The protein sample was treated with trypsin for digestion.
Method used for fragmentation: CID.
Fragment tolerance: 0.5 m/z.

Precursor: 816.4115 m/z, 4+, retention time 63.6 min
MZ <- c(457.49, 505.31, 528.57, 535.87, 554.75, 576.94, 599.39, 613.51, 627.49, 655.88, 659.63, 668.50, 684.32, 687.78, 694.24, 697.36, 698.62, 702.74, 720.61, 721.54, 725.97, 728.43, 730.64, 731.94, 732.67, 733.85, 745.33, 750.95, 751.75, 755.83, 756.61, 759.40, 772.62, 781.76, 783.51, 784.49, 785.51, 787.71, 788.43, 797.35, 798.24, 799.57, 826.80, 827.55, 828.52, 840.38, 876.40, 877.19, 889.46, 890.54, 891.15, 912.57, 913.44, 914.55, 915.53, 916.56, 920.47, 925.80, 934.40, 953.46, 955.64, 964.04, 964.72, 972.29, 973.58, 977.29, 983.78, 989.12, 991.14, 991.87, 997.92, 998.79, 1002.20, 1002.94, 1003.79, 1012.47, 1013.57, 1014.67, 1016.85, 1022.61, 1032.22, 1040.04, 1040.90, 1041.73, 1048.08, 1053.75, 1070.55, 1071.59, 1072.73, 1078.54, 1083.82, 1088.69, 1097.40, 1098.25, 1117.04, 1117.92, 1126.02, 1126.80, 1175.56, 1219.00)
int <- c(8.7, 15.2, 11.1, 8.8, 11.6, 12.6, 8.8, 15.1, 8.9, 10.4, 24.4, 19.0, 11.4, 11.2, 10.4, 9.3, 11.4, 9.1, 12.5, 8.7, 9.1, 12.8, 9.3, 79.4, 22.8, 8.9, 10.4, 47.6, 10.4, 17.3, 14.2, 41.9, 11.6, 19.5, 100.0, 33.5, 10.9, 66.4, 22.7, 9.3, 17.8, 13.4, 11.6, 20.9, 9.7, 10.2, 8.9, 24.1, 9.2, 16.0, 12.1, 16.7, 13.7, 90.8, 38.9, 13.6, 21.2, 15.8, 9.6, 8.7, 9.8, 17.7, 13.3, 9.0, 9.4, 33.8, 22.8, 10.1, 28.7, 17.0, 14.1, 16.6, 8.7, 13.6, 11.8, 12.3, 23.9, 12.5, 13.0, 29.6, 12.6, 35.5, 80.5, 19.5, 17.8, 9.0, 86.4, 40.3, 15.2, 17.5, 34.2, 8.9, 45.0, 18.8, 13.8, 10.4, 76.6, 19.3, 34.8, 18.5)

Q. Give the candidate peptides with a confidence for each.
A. VVEAEAEVPLAMAEALREGNIGVMDYMNIK
Confidence in the match: near certain

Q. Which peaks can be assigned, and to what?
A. y4 at 505.31, b6 at 599.39, y5 at 668.50, b7 at 728.43, y6 at 783.51, y6 isotope at 784.49, b8 at 827.55, b8 isotope at 828.52, y15 2+ at 877.19, b17 2+ at 890.54, y16 2+ or y25 3+ at 912.57, y7 at 914.55, y7 isotope at 915.53, y17 2+ at 977.29, b19 2+ at 983.78, y8 at 1013.57, y8 isotope at 1014.67, b20 2+ at 1040.90, y9 at 1070.55, y9 isotope at 1071.59, b21 2+ at 1097.40, b22 2+ at 1126.02, b23 2+ at 1175.56, y22 2+ at 1219.00